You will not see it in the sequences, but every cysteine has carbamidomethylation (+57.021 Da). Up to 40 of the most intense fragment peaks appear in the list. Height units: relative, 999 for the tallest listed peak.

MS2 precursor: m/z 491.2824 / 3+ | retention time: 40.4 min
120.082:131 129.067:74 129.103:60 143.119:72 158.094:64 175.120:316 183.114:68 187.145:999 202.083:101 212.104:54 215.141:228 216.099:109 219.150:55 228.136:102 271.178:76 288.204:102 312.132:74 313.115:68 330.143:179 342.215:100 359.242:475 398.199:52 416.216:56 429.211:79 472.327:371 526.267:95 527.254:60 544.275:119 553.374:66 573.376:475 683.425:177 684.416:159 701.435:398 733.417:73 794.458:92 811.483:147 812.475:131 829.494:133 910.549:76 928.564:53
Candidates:
  TLNSQVQQTIALR (confidence 0.99)
Chemical formula: C62H110N20O21; Calculated mass: 1470.8154 Da; Precursor mass error: +6.7 ppm; Bonds covered: 10 of 12; Source protein: Calpain-8 (CAPN8, A6NHC0); Protein positions: 640-652; Taxon: Homo sapiens; Order not fixed by the main ion series: T1-L2, N3-S4
Annotation: 158.094: y1-NH3 | 175.120: y1 | 187.145: a2 | 202.083: internal-NS | 215.141: b2 | 216.099: internal-SQ | 228.136: internal-LN | 271.178: y2-NH3 | 288.204: y2 | 312.132: internal-NSQ-H2O | 330.143: internal-NSQ | 342.215: y3-NH3 | 359.242: y3 | 416.216: b4 | 429.211: internal-NSQV | 472.327: y4 | 526.267: b5-H2O | 527.254: b5-NH3 | 544.275: b5 | 573.376: y5 | 683.425: y6-H2O | 701.435: y6 | 811.483: y7-H2O | 812.475: y7-NH3 | 829.494: y7 | 910.549: y8-H2O | 928.564: y8

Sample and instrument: The sample analysed here came from Homo sapiens. Ions fragmented via HCD.